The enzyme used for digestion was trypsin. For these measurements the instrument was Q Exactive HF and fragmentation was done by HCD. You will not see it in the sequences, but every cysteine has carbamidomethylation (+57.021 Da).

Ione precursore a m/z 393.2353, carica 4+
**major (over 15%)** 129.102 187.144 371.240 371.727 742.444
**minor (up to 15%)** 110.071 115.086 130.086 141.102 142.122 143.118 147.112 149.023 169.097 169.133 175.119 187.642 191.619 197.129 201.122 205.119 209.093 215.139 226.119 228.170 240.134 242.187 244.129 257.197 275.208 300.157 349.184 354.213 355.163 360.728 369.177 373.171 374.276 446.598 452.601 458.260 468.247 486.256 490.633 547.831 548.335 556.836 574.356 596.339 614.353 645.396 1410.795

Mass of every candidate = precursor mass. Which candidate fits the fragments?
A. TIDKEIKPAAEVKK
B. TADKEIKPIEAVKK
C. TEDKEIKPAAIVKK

Answer A: TIDKEIKPAAEVKK. Matches among the b and y ions: 12 for A, 5 for B and 4 for C.

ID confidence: 99%
Fragment matches:
m/z 129.102: y1-H2O
m/z 130.086: y1-NH3
m/z 141.102: internal-PA-CO
m/z 147.112: y1
m/z 169.097: internal-PA
m/z 187.144: a2
m/z 187.642: y3²⁺
m/z 197.129: b2-H2O
m/z 215.139: b2
m/z 228.170: internal-VK
m/z 240.134: internal-PAA
m/z 242.187: internal-IK
m/z 244.129: internal-DK
m/z 257.197: y2-H2O
m/z 275.208: y2
m/z 300.157: internal-AEV
m/z 355.163: internal-DKE-H2O
m/z 369.177: internal-PAAE
m/z 371.727: y7²⁺
m/z 373.171: internal-DKE
m/z 374.276: y3
m/z 452.601: y12³⁺
m/z 458.260: b4
m/z 468.247: internal-PAAEV
m/z 486.256: internal-IDKE
m/z 547.831: y10-H2O²⁺
m/z 556.836: y10²⁺
m/z 574.356: y5
m/z 596.339: internal-PAAEVK
m/z 645.396: y6
m/z 742.444: y7